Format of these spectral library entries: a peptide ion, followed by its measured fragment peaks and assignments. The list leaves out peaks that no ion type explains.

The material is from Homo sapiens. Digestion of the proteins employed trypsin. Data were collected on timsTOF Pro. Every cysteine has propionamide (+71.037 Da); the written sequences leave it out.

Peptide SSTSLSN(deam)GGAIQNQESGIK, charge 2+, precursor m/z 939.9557
404.250   37 y4
458.226   100 b5-H2O
533.293   36 y5
563.270   29 b6
661.350   28 y6
678.283   25 b7
775.400   81 y7
802.397   29 y16^2
845.364   21 b10-H2O
863.371   39 b10
903.447   97 y8
930.940   42 precursor-H2O^2
959.437   17 b11-NH3
976.461   40 b11
1016.525   54 y9
1087.571   58 y10
1144.597   24 y11
1145.591   26 y11+i
1201.610   50 y12
1316.644   35 y13
1403.672   73 y14
Probability: 99%

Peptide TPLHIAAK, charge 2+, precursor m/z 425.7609
251.152   21 int(LH)
289.189   18 y3
294.184   6 b3-H2O
308.185   6 b6-H2O^2
322.188   29 int(HIA)
364.237   15 int(LHI)
375.238   50 y7^2
402.272   50 y4
416.759   8 precursor-H2O^2
421.253   15 a4
431.241   13 b4-H2O
435.273   15 int(LHIA)
449.249   30 b4
532.322   9 int(PLHIA)
539.331   97 y5
544.326   11 b5-H2O
562.334   15 b5
603.365   17 int(PLHIAA)
633.371   11 b6
652.416   100 y6
704.406   6 b7
749.468   29 y7
Probability: 90%
Lower-ranked matches: TPLHLAAK (confidence 10%)

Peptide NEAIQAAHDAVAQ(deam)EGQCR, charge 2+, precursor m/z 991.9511
313.184   27 int(AIQ)
315.129   43 b3
332.140   32 y2-NH3
428.218   100 b4
627.312   73 b6
663.297   16 y5
698.345   30 b7
778.359   43 y14^2
792.341   28 y6
834.900   31 y15^2
863.361   78 y7
870.406   25 y16^2
983.450   59 precursor-NH3^2
1033.468   20 y9
1120.544   18 b11
1148.492   22 y10
1149.494   24 y10+i
1285.558   21 y11
1286.561   28 y11+i
1320.601   33 b13
Probability: 95%
Lower-ranked matches: NEAIQAAHDAVAQEGQ(deam)CR (confidence 5%)